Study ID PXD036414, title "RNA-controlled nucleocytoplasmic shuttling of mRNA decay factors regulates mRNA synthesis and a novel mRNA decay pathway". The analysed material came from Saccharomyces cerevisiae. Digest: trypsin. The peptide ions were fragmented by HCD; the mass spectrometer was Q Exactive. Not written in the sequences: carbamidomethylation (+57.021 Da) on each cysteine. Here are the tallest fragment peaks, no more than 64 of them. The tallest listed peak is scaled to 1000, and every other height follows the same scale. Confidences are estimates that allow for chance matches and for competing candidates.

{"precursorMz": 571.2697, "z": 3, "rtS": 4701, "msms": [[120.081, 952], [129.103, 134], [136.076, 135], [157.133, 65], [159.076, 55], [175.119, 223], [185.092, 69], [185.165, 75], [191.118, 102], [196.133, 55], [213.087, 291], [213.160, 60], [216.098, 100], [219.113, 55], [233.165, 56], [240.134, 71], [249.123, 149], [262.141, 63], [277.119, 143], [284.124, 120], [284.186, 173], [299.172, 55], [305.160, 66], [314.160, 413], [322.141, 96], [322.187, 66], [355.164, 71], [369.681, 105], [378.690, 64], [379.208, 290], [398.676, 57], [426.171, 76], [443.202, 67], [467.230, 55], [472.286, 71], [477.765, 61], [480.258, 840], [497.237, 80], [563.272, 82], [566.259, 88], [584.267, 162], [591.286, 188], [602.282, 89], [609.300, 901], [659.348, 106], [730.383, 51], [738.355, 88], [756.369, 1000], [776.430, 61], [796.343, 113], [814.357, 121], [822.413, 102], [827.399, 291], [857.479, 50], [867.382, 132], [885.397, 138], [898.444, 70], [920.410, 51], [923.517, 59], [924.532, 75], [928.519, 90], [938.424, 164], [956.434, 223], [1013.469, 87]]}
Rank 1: EKQESPDAAFETGFR
Estimated confidence: 99%
Elemental formula: C74H110N20O27 | Mass error: +1.4 ppm | Cleavages seen: 10 of 14 | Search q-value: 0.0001 | Protein: RNA polymerase-associated protein LEO1 (LEO1, P38439) | Position in protein: 354-368 | Species: Saccharomyces cerevisiae | Observed mass: 1710.787 Da
Annotation: 120.08 -> immonium F, 159.08 -> int(TG), 175.12 -> y1, 185.09 -> b3-NH3²⁺, 191.12 -> int(AF-CO), 213.09 -> int(PD), 219.11 -> int(AF), 240.13 -> b2-H2O, 249.12 -> b4-H2O²⁺, 277.12 -> int(FE), 284.12 -> int(PDA), 305.16 -> y2-NH3, 322.19 -> y2, 355.16 -> int(PDAA), 369.68 -> y6-H2O²⁺, 378.69 -> y6²⁺, 379.21 -> y3, 398.68 -> b7-H2O²⁺, 443.20 -> b8²⁺, 480.26 -> y4, 497.24 -> b4-H2O, 584.27 -> b5-H2O, 591.29 -> y5-H2O, 602.28 -> b5, 609.30 -> y5, 738.36 -> y6-H2O, 756.37 -> y6, 796.34 -> b7-H2O, 814.36 -> b7, 827.40 -> y7, 867.38 -> b8-H2O, 885.40 -> b8, 898.44 -> y8, 938.42 -> b9-H2O, 956.43 -> b9, 1013.47 -> y9